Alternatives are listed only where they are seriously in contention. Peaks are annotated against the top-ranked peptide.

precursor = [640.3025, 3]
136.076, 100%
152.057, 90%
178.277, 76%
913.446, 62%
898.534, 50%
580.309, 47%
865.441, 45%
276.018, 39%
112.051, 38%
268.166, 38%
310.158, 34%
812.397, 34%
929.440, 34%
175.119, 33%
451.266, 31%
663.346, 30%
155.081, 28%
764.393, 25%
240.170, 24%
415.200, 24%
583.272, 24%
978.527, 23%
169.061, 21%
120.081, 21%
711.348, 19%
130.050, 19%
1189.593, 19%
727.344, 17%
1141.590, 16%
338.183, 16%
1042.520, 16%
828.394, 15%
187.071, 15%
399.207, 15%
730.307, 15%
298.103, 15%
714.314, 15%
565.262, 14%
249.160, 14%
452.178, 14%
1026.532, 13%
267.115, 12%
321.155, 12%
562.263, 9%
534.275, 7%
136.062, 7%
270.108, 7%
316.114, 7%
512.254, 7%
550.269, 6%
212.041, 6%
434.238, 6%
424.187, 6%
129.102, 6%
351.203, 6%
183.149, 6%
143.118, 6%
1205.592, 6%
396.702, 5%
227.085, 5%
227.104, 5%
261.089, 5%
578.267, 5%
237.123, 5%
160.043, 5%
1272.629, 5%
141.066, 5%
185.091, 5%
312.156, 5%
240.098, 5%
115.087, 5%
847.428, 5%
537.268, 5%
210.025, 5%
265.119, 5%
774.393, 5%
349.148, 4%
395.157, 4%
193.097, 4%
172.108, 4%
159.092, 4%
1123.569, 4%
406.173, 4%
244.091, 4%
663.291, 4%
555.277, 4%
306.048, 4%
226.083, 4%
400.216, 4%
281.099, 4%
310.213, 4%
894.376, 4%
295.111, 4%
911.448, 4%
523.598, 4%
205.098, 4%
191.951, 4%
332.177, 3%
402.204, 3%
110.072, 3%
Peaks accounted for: 175.119 = y(1) +R, 338.183 = y(2) +Y, 451.266 = y(3) +L, 580.309 = y(4) +E, 711.348 = y(5) +M, 812.397 = y(6) +T, 913.446 = y(7) +T, 1026.532 = y(8) +L, 1189.593 = y(9) +Y, 187.071 = b(2) +EG, 316.114 = b(3) +E, 583.272 = b(6) +PGI, 730.307 = b(7) +M[Oxidation], 321.155 = y(2)-NH3, 434.238 = y(3)-NH3, 1272.629 = y(10)-CH4SO, 169.061 = b(2)-H2O, 298.103 = b(3)-H2O, 395.157 = b(4)-H2O, 452.178 = b(5)-H2O, 565.262 = b(6)-H2O, 555.277 = a(6), 268.166 = int(PGI), 415.200 = int(PGIM[Oxidation]), 424.187 = int(IM[Oxidation]Y), 578.267 = int(PGIM[Oxidation]Y), 136.076 = immonium Y
Matches:
#1 EGEPGIM[Oxidation]YLTTMELYR: 0.95
Modifications: oxidation on M7
Elemental formula: C84H131N19O28S2
Calculated mass: 1917.8852 Da
Precursor mass error: +0.2 ppm
Bond coverage: 12 of 15
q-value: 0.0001
Observed mass: 1917.886 Da
Order taken from the database: E1-G2, P4-I6

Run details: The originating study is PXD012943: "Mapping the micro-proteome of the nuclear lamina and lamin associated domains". The sample is from Mus musculus. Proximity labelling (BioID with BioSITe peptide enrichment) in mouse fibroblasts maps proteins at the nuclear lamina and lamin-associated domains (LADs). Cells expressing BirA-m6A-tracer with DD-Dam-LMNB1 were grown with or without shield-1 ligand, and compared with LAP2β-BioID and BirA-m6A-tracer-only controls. The proteins underwent trypsin digestion. These are HCD spectra acquired on LTQ Orbitrap.